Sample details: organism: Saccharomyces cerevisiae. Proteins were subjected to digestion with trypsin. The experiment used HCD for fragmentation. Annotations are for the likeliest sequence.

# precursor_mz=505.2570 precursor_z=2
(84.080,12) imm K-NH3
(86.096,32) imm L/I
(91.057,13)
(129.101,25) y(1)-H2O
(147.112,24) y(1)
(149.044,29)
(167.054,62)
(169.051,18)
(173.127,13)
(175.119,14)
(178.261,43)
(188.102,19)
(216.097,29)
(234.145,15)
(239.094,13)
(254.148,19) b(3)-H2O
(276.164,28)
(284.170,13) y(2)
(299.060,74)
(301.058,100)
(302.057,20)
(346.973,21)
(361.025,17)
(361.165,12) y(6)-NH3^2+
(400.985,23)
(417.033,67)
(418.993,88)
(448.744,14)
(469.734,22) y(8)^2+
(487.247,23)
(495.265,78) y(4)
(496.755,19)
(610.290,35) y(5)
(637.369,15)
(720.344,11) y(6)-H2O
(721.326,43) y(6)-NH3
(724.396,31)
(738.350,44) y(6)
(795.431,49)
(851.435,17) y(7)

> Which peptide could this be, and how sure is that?
ASIQDPNHK
Confidence in the match: 99%